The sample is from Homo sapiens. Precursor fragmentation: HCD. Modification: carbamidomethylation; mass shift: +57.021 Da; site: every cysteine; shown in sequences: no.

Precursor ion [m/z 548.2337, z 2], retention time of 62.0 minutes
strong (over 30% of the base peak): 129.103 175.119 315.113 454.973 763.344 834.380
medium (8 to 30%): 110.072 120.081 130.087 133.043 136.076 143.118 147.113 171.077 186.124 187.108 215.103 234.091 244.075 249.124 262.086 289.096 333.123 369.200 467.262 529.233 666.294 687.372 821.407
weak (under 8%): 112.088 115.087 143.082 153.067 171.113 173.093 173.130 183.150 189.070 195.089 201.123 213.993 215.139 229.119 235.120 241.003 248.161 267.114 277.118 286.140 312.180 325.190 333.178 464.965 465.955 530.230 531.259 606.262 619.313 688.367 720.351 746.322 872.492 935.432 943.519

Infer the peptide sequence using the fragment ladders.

From precursor m/z 548.2337 and charge 2+, the neutral mass comes to 1094.453 Da.

From a start of water plus a proton (19.018), the y ions read from the C-terminal end:
y1 175.119: +156.101 = R
y2 312.180: +137.061 = H
y3 369.200: +57.020 = G
y4 529.233: +160.033 = C(+57.02)
y5 666.294: +137.061 = H
y6 763.344: +97.050 = P
y7 834.380: +71.036 = A
y8 935.432: +101.052 = T
From the last y ion up to MH+: 160.03 = C(+57.02)

Take a proton (1.007) as the start and read the b series from the N-terminus:
b2 262.086: +261.079 = possibly C(+57.02) + T, or M(+15.99) + N
b3 333.123: +71.037 = A

Result: CTAPHCGHR, 1094.450 Da (calculated).

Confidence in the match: confident, 99%
Matched peaks:
Imm-H: 110.072
Imm-R-NH3: 112.088
a1: 133.043
internal-TA: 173.093
y1: 175.119
internal-GH: 195.089
a2: 234.091
internal-PH: 235.120
b2-H2O: 244.075
b2: 262.086
y2: 312.180
b3-H2O: 315.113
b3: 333.123
y3: 369.200
y4: 529.233
y5: 666.294
y6-NH3: 746.322
y6: 763.344
y7: 834.380
y8: 935.432